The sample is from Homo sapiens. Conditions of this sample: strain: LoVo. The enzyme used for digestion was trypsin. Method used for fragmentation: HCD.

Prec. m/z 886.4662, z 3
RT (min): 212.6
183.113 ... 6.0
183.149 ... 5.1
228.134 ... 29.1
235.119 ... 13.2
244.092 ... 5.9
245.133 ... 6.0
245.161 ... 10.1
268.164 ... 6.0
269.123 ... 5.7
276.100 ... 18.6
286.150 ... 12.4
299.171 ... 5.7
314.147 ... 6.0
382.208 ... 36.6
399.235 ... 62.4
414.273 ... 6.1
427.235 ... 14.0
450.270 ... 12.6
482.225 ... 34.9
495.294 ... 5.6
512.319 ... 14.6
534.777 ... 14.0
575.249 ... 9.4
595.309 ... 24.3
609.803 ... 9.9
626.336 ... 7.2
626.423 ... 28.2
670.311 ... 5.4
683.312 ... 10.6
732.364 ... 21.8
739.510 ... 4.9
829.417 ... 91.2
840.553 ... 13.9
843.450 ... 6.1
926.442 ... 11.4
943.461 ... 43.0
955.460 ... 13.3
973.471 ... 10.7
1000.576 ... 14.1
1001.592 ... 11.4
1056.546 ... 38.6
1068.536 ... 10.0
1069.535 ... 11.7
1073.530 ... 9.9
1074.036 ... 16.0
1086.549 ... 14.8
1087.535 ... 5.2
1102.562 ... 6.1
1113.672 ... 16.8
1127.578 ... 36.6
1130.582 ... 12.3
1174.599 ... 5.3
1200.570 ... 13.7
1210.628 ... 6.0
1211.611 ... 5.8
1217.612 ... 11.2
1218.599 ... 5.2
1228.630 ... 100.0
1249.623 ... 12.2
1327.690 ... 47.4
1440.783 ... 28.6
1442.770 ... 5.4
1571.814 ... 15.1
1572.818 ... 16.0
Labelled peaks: y(4) = 482.225 | y(5) = 595.309 | y(6) = 732.364 | y(7) = 829.417 | y(8) = 943.461 | y(9) = 1056.546 | y(10) = 1127.578 | y(11) = 1228.630 | y(12) = 1327.690 | y(13) = 1440.783 | y(14) = 1571.814 | y(19)++ = 1073.530 | b(3) = 399.235 | b(4) = 512.319 | b(8) = 973.471 | b(9) = 1086.549 | b(10) = 1217.612 | y(8)-NH3 = 926.442 | y(11)-H2O = 1210.628 | y(11)-NH3 = 1211.611 | b(3)-NH3 = 382.208 | b(4)-NH3 = 495.294 | b(5)-NH3 = 626.336 | b(8)-H2O = 955.460 | b(9)-H2O = 1068.536 | b(9)-NH3 = 1069.535 | b(9)-H2O++ = 534.777 | b(10)-NH3 = 1200.570 | internal LN = 228.134 | internal PH = 235.119 | internal NE = 244.092 | internal LM = 245.133 | internal ALN = 299.171 | internal PHIGYD = 683.312 | y(19)++ isotope = 1074.036 | y(14) isotope = 1572.818
Suggested sequence: (carb)-INKLMNESLMLVTALNPHIGYDK
How sure: 99%
Mods: carbamylation on the N-terminus
Error: +1.9 ppm
Intensity explained: 75%
Protein: Fumarate hydratase, mitochondrial (FH, P07954)
Protein positions: 445-467
Organism: Homo sapiens
Neutral mass: 2656.377 Da